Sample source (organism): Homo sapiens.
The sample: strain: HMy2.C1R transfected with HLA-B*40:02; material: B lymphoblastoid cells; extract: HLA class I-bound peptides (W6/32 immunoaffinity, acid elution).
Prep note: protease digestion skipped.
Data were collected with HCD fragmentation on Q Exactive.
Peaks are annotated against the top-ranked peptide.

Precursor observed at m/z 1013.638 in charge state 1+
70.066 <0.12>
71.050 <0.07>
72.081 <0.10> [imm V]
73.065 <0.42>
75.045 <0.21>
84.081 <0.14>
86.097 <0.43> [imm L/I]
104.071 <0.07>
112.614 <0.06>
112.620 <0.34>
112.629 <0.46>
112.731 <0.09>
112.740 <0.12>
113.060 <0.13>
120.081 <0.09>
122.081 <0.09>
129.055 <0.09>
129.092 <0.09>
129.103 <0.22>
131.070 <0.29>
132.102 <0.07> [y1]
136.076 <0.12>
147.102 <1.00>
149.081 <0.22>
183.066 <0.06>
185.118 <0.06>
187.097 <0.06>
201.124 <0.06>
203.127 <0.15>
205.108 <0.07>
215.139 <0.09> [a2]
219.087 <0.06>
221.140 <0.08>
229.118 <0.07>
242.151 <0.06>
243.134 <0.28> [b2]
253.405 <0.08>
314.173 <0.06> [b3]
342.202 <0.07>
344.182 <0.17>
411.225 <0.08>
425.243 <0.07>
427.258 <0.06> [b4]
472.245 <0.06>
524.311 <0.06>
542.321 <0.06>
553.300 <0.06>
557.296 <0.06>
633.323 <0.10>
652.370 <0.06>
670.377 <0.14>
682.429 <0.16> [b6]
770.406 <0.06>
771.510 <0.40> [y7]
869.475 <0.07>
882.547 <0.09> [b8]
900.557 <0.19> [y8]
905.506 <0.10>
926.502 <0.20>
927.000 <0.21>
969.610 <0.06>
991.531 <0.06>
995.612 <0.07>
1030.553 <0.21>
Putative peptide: IEALVRTVL, 99%
PTMs: none; Theoretical neutral mass: 1012.6281 Da; Matched intensity: 21%; Cleavages seen: 6 of 8; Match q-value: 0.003; Protein's organism: Homo sapiens; Precursor neutral mass: 1012.631 Da; Stretches of unproven order: V5-R6, T7-V8